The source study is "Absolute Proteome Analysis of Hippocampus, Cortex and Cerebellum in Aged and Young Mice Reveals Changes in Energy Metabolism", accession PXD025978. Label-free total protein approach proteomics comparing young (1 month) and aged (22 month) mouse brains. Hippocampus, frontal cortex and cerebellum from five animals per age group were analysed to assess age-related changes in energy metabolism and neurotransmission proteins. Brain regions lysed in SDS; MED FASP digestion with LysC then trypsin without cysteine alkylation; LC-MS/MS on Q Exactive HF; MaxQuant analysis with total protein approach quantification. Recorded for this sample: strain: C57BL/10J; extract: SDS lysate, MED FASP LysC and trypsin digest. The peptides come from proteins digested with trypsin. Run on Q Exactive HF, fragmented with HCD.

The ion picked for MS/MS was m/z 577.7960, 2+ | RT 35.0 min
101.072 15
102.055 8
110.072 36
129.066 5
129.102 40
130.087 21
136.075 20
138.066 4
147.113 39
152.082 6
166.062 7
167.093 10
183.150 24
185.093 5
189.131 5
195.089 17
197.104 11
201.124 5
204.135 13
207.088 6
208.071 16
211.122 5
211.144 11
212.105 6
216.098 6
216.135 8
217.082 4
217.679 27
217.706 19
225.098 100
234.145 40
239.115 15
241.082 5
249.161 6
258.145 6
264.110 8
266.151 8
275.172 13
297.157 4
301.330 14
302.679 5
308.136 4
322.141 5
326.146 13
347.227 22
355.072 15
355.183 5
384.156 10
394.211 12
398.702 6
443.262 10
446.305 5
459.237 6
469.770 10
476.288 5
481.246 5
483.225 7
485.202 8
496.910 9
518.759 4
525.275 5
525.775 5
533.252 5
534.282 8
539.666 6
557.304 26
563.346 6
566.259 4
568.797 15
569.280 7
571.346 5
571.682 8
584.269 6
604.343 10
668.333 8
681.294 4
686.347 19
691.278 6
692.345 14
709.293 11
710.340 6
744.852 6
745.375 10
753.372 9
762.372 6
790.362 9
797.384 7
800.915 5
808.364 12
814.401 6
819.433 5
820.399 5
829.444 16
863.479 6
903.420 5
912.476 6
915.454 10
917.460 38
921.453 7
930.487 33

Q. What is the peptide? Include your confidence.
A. SHTGYYVLSK
Probability correct: 0.99

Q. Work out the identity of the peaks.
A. 225.098 is b2, 129.102 is y1-18, 234.145 is y2, 147.113 is y1, 110.072 is immonium H, 930.487 is y8, 347.227 is y3, 130.087 is y1-17, 136.075 is immonium Y, 829.444 is y7, 568.797 is parent-18^2+, 326.146 is b3, 808.364 is b7, 197.104 is a2, 709.293 is b6, 384.156 is int(GYY), 790.362 is b7-18, 216.135 is y2-18, 534.282 is y9^2+, 485.202 is int(TGYY), 483.225 is int(GYYV), 921.453 is b8, 569.280 is parent-17^2+, 207.088 is b2-18, 691.278 is b6-18, 912.476 is y8-18, 322.141 is int(TGY), 525.775 is y9-18^2+ M+1, 525.275 is y9-18^2+, 308.136 is b3-18, 681.294 is a6

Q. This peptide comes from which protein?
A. A-type potassium channel modulatory protein DPP6 (Dpp6, Q9Z218), residues 153 to 162.

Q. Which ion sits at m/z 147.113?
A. mz=147.113; ion=y1; description=the last residue (K), charge 1+